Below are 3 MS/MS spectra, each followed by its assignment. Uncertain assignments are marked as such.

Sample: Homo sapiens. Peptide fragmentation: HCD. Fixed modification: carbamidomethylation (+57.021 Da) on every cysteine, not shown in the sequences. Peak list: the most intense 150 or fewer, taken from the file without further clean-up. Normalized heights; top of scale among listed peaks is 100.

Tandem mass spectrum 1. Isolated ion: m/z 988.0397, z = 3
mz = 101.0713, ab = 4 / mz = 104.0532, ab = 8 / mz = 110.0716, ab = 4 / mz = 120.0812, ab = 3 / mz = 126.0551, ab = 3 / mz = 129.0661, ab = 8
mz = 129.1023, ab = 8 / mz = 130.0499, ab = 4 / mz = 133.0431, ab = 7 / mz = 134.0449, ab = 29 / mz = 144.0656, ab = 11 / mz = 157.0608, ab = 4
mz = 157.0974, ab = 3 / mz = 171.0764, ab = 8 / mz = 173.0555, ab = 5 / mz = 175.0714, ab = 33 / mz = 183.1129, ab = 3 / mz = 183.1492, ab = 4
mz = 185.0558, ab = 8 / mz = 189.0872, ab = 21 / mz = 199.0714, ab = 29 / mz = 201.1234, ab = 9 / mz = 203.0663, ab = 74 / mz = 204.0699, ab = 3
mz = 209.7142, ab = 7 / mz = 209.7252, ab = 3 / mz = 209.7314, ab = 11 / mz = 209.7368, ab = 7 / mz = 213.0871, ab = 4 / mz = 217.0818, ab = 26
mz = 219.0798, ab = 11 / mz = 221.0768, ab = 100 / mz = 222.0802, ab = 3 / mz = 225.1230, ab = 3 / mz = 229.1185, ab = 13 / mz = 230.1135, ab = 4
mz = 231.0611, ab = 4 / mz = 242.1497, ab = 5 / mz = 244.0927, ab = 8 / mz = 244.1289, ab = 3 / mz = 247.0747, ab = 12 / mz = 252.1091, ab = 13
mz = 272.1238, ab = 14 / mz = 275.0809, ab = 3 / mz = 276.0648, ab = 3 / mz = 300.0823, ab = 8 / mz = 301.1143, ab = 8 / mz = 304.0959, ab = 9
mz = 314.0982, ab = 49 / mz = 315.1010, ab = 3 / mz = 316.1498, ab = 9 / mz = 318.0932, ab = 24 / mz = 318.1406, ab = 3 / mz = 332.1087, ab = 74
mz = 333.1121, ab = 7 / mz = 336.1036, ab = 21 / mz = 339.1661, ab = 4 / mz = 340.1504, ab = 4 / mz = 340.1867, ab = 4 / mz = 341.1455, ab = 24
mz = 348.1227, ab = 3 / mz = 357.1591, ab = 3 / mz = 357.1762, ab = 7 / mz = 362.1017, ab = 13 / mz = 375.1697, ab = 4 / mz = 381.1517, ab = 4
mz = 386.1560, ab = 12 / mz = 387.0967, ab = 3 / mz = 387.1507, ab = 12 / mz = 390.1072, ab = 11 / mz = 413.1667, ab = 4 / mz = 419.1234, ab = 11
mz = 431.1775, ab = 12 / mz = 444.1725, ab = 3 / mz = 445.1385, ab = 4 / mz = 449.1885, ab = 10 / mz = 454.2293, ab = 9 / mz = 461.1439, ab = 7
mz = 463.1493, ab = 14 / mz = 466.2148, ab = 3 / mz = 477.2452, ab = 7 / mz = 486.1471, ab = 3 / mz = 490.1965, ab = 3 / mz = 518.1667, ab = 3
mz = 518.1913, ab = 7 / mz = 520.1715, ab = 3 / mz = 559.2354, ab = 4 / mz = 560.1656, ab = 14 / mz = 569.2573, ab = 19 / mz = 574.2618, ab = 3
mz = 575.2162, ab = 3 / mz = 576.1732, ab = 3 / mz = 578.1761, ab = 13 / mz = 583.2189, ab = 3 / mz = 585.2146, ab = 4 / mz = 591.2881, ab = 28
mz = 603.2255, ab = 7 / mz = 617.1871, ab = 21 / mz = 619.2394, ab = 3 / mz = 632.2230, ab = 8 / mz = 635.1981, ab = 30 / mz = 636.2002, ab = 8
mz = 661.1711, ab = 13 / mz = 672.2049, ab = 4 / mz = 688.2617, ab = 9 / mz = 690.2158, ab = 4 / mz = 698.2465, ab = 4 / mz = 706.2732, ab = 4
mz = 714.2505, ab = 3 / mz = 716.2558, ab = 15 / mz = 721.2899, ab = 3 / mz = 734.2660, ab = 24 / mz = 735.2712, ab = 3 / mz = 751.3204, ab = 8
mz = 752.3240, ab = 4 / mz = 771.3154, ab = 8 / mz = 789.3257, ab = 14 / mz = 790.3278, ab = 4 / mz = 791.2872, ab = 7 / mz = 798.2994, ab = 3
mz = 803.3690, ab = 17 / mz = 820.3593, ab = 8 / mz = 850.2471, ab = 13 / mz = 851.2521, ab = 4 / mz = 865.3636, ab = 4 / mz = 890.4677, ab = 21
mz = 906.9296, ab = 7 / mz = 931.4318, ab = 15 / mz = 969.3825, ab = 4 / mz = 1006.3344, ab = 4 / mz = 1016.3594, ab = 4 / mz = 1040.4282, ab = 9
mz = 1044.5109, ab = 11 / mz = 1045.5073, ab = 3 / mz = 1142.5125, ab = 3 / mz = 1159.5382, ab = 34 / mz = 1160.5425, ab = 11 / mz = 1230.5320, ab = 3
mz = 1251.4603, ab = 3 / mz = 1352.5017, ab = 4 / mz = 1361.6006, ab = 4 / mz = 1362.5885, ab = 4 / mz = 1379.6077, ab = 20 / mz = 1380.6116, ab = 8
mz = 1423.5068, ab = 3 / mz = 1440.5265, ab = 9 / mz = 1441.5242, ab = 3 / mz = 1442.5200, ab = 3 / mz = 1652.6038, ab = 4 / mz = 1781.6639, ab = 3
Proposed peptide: DTDMDGVGDQCDNCPLEHNPDQLDSD, firm
Monoisotopic mass: 2961.0971 Da
Bond coverage: 14 of 25
Organism: Homo sapiens
Measured neutral mass: 2961.097 Da
Peak labels: 101.0713 = Q immonium | 104.0532 = M immonium | 110.0716 = H immonium | 129.1023 = int. GV-CO | 133.0431 = C(cam) immonium | 134.0449 = y1 | 157.0974 = int. GV | 173.0555 = int. DG | 189.0872 = a2 | 199.0714 = b2-H2O | 201.1234 = int. LD-CO | 203.0663 = y2-H2O | 204.0699 = y2-H2O M+1 | 213.0871 = int. PD | 217.0818 = b2 | 219.0798 = int. DM-CO | 221.0768 = y2 | 222.0802 = y2 M+1 | 229.1185 = int. LD | 242.1497 = int. QL | 244.0927 = int. DQ | 247.0747 = int. DM | 252.1091 = int. HN | 272.1238 = int. DGV | 275.0809 = int. NC | 276.0648 = int. CD | 301.1143 = int. GDQ | 304.0959 = int. MDG | 314.0982 = b3-H2O | 315.1010 = b3-H2O M+1 | 316.1498 = int. LDS | 318.0932 = y3-H2O | 332.1087 = b3 | 333.1121 = b3 M+1 | 336.1036 = y3 | 340.1867 = int. PLE | 341.1455 = int. PDQ | 348.1227 = int. TDM | 357.1762 = int. DQL | 362.1017 = int. DMD | 381.1517 = int. EHN | 390.1072 = int. CDN | 419.1234 = int. DMDG | 431.1775 = y4-H2O | 445.1385 = b4-H2O | 449.1885 = y4 | 454.2293 = int. PDQL | 461.1439 = int. GDQC | 463.1493 = b4 | 477.2452 = int. PLEH | 518.1667 = int. QCDN | 559.2354 = y5-H2O | 560.1656 = b5-H2O | 569.2573 = int. PDQLD | 578.1761 = b5 | 591.2881 = int. PLEHN | 617.1871 = b6-H2O | 635.1981 = b6 | 636.2002 = b6 M+1 | 706.2732 = a7 | 716.2558 = b7-H2O | 734.2660 = b7 | 735.2712 = b7 M+1 | 771.3154 = y7-H2O | 789.3257 = y7 | 790.3278 = y7 M+1 | 791.2872 = b8 | 1016.3594 = b10-H2O | 1040.4282 = y9 | 1361.6006 = y12-H2O | 1379.6077 = y12 | 1380.6116 = y12 M+1

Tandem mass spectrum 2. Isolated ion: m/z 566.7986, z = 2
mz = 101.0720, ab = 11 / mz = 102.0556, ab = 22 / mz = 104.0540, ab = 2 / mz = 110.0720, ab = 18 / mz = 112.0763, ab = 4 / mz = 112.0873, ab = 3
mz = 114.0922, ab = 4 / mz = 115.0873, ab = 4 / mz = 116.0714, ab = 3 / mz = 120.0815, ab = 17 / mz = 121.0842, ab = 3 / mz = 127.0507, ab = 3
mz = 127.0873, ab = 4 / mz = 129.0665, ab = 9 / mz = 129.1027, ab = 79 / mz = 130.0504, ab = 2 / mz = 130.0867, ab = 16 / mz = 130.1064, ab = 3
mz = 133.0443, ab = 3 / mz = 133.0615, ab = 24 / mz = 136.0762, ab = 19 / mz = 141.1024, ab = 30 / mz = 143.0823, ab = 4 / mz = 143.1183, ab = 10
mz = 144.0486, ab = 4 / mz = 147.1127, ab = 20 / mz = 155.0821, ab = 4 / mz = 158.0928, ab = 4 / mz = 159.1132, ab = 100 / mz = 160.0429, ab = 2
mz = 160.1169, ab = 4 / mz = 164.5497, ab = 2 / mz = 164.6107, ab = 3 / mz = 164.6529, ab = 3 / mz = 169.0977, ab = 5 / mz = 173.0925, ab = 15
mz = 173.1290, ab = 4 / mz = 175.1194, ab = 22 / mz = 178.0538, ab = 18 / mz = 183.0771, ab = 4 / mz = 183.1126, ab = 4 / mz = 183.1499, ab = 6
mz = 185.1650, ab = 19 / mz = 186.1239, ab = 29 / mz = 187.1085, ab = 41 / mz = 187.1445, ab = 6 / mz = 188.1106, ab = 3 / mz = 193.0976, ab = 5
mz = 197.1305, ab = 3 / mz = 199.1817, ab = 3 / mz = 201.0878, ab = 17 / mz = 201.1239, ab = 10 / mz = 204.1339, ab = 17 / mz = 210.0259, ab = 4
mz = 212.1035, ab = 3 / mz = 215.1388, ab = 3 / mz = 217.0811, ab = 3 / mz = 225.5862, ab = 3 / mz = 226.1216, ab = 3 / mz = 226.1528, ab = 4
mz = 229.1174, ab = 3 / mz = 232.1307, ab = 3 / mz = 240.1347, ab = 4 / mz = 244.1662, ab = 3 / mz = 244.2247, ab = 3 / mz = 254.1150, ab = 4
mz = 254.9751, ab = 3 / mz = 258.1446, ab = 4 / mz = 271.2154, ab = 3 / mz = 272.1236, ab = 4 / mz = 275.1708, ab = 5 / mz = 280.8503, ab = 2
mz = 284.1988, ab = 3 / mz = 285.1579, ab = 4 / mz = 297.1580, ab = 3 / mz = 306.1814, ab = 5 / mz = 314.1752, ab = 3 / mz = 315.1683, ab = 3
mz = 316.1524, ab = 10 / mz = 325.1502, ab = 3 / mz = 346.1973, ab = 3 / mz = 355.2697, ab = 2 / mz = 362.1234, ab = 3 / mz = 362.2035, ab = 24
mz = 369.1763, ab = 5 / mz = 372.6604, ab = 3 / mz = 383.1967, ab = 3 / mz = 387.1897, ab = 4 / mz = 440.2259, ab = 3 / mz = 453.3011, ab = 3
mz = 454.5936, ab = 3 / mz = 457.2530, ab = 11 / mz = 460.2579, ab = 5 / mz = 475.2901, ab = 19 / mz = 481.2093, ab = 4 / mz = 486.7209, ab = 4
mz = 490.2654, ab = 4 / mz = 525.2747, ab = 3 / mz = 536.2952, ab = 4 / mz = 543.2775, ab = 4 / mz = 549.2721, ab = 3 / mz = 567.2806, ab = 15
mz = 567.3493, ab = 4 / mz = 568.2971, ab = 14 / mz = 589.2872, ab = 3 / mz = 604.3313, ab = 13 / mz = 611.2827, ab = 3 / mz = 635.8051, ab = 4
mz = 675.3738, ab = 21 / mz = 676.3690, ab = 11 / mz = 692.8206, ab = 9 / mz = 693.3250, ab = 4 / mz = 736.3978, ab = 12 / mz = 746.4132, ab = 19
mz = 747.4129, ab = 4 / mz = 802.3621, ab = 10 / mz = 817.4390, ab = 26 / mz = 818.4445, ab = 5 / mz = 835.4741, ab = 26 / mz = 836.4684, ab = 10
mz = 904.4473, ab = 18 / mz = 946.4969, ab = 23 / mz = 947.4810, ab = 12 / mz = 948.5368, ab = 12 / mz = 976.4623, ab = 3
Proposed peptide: [Acetyl]-GSEAAAELSKK, tentative
Measured neutral mass: 1131.583 Da
Peak labels: 102.0556 = E immonium | 129.1027 = y1-H2O | 130.0867 = y1-NH3 | 130.1064 = y1-H2O M+1 | 147.1127 = y1

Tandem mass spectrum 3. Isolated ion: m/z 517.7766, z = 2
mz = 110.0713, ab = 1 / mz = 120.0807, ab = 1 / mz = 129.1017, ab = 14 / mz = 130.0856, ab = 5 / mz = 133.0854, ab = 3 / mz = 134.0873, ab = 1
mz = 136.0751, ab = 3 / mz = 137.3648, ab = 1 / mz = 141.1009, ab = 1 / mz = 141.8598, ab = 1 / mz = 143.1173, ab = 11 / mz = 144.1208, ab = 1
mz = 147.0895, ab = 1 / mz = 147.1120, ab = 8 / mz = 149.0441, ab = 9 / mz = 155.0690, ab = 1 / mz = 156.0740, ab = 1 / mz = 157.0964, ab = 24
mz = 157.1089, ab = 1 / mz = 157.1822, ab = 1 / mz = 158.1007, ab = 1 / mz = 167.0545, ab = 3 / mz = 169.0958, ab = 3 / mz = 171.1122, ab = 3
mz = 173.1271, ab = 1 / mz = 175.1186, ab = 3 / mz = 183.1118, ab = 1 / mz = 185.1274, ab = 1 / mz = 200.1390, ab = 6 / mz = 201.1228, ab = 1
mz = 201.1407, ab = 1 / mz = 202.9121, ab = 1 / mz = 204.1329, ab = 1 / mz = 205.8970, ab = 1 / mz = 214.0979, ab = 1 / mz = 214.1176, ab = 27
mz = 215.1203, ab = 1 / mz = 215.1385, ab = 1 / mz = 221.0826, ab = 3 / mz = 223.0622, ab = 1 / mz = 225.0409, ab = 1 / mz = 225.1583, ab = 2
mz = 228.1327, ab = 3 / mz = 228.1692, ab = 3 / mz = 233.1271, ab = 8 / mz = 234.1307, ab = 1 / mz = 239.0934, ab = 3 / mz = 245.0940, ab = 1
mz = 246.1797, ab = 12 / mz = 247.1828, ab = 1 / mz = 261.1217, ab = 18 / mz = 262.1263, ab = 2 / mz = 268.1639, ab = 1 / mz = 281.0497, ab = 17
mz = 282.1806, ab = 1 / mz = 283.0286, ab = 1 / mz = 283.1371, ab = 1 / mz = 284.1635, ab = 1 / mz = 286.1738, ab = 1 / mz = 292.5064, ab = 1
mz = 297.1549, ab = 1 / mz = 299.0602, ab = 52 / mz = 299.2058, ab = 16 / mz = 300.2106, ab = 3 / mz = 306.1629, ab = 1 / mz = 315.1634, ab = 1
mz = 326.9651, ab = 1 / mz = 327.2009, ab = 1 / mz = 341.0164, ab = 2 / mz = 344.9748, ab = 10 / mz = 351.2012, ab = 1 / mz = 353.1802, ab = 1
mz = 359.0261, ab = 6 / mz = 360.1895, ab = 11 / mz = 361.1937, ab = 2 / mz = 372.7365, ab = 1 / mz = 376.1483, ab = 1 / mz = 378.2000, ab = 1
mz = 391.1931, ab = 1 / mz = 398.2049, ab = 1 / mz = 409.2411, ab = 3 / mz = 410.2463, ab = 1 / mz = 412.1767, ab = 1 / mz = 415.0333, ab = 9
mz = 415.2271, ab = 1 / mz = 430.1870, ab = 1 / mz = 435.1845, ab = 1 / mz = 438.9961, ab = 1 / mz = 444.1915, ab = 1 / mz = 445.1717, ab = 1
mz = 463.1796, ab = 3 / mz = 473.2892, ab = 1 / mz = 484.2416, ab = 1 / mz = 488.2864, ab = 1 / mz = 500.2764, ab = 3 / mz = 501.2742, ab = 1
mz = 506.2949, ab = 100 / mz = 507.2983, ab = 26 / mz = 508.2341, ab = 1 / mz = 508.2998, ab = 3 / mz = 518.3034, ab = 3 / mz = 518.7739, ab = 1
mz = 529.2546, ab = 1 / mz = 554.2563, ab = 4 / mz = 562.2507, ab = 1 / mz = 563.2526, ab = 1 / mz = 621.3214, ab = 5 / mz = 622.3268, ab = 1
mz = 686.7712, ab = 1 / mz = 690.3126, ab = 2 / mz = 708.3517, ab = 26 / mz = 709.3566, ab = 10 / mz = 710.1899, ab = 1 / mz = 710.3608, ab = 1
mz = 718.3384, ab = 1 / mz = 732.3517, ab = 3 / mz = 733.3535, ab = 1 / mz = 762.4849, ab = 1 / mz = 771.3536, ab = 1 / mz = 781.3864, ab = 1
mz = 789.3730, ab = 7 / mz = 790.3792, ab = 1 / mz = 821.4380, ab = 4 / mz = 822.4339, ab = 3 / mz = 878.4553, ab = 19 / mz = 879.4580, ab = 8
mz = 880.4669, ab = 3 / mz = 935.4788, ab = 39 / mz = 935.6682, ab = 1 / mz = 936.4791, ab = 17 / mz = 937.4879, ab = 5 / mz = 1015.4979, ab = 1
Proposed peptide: VGGLSDPYVK, firm
Monoisotopic mass: 1033.5444 Da
Bond coverage: 9 of 9
Measured neutral mass: 1033.539 Da
Peak labels: 129.1017 = a2 | 130.0856 = y1-NH3 | 136.0751 = Y immonium | 143.1173 = int. GL-CO | 144.1208 = int. GL-CO M+1 | 147.1120 = y1 | 157.0964 = b2 | 158.1007 = b2 M+1 | 171.1122 = int. GL | 173.1271 = int. LS-CO | 183.1118 = int. LS-H2O | 201.1228 = int. LS | 214.1176 = b3 | 215.1203 = b3 M+1 | 228.1327 = int. GGL | 228.1692 = y2-H2O | 233.1271 = int. PY-CO | 234.1307 = int. PY-CO M+1 | 246.1797 = y2 | 247.1828 = y2 M+1 | 261.1217 = int. PY | 262.1263 = int. PY M+1 | 299.2058 = a4 | 300.2106 = a4 M+1 | 315.1634 = int. GGLS | 327.2009 = b4 | 360.1895 = int. PYV | 361.1937 = int. PYV M+1 | 376.1483 = int. DPY | 409.2411 = y3 | 410.2463 = y3 M+1 | 463.1796 = int. SDPY | 488.2864 = y4-H2O | 506.2949 = y4 | 507.2983 = y4 M+1 | 508.2998 = y4 M+2 | 529.2546 = b6 | 621.3214 = y5 | 622.3268 = y5 M+1 | 708.3517 = y6 | 709.3566 = y6 M+1 | 710.3608 = y6 M+2 | 789.3730 = b8 | 790.3792 = b8 M+1 | 821.4380 = y7 | 822.4339 = y7 M+1 | 878.4553 = y8 | 879.4580 = y8 M+1 | 880.4669 = y8 M+2 | 935.4788 = y9 | 936.4791 = y9 M+1 | 937.4879 = y9 M+2